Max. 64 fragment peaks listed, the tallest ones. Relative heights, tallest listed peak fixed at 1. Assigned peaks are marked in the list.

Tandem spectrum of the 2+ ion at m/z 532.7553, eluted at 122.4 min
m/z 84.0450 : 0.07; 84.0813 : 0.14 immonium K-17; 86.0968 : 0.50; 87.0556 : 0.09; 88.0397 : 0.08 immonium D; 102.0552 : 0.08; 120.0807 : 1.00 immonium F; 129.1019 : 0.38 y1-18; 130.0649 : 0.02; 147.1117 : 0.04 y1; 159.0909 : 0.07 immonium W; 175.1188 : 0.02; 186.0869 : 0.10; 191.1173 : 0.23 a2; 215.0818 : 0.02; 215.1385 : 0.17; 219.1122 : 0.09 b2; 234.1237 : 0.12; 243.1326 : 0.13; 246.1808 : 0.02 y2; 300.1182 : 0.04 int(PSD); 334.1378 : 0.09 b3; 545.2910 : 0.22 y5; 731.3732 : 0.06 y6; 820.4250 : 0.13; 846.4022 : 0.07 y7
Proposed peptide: FADWPSDVK - almost certain
Modified residues: none
Molecular formula: C50H69N11O15
Precursor mass error: -1.3 ppm
Matched intensity: 64%
Bonds covered: 5 of 8
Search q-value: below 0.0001

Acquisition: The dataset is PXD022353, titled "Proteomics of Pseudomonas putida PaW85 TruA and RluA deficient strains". Source organism: Pseudomonas putida KT2440. The sample: strain: PaW85 (KT2440 isogenic); material: whole cells; genotype: wild type; medium: M9 glucose + casamino acids; time: mid-log phase. Proteolysis: trypsin. Recorded on LTQ Orbitrap XL.